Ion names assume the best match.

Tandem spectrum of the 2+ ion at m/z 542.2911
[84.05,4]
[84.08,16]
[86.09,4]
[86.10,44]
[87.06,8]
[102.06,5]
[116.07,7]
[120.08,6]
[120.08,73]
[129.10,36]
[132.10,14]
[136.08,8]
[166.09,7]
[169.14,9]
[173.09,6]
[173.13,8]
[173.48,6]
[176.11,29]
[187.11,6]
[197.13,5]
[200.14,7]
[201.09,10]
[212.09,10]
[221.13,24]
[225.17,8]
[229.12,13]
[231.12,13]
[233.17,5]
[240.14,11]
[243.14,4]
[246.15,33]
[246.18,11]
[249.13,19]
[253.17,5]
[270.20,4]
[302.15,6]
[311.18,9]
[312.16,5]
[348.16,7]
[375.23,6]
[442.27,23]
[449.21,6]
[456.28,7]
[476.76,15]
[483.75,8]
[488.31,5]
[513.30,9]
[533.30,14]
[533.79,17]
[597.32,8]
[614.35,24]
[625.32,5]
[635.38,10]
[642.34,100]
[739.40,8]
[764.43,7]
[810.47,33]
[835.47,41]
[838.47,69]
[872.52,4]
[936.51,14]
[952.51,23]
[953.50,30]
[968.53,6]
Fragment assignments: y2 +KV (246.18), y3 +E (375.23), y4 +L (488.31), y5 +F (635.38), y6 +E (764.43), y7 +A (835.47), y8 +T (936.51), b2 +FT (249.13), b4 +AE (449.21), b8²⁺ (483.75), b2-H2O (231.12), b3-H2O (302.15), a2 (221.13), parent-H2O²⁺ (533.30), int(AEF) (348.16), immonium E-H2O (84.05), immonium K-NH3 (84.08), immonium L/I (86.10), immonium E (102.06), immonium F (120.08), parent-H2O²⁺ M+1 (533.79)
Proposed peptide: FTAEFLEKV [0.99]
Formula: C52H78N10O15 | Mass error: +2.6 ppm | Intensity explained: 35% | Bonds covered: 8 of 8 | Taxon: Homo sapiens | Order not fixed by the main ion series: none
Probably co-isolated: RLWGEPVNL/2 at m/z 542.30, with y1 (132.10), y2 (246.15), b2 (270.20), y4 (442.27), b3 (456.28), b4 (513.30), b5 (642.34), b6 (739.40), b7 (838.47), b8 (952.51)

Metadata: The material is from Homo sapiens. Conditions of this sample: run type: fraction series; strain: SK-N-MC expressing HLA-A*02:01; material: cells; health: Ewing sarcoma; treatment: interferon gamma; dose: 100 IU/mL; time: 24 h; extract: HLA class I peptides (bb7.2 immunoprecipitation); fraction: 5. These are peptides measured without any protease digest. The measurements used Orbitrap Fusion as the mass spectrometer and HCD for fragmentation.